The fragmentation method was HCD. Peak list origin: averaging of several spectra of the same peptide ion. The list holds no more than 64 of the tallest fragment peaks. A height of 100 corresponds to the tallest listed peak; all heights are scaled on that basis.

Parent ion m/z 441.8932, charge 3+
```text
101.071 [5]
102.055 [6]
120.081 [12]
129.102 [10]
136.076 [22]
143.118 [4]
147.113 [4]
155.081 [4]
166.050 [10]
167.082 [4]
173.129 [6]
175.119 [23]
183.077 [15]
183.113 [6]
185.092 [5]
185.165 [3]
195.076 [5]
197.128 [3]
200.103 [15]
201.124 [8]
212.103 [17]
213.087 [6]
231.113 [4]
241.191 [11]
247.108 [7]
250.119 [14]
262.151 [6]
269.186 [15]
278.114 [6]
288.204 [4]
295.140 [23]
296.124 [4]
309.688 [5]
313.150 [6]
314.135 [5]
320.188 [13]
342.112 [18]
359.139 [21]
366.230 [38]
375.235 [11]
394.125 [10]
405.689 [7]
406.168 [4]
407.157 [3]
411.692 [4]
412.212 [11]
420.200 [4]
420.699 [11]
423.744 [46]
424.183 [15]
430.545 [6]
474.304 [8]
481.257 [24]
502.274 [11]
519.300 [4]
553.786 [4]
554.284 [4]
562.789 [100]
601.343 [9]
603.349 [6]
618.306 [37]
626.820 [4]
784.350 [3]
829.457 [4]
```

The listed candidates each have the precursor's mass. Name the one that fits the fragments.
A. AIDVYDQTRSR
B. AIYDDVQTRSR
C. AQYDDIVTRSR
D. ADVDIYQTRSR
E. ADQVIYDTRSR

Best fit: C
Match counts for b and y ions: 4 for A, 4 for B, 10 for C, 4 for D and 4 for E.

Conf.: very strong
Peak assignments: 101.07 (Imm-Q); 136.08 (Imm-Y); 173.13 (int(VT-CO)); 175.12 (y1); 183.08 (b2-NH3); 183.11 (int(VT-H2O)); 200.10 (b2); 201.12 (int(VT)); 262.15 (y2); 309.69 (y5 2+); 366.23 (y6 2+); 394.13 (int(YDD)); 407.16 (int(QYD)); 423.74 (y7 2+); 481.26 (y8 2+); 502.27 (y4-NH3); 519.30 (y4); 553.79 (y9-H2O 2+); 554.28 (y9-H2O 2+ 13C); 562.79 (y9 2+); 601.34 (y5-NH3); 618.31 (y10-NH3 2+); 626.82 (y10 2+); 829.46 (y7-NH3)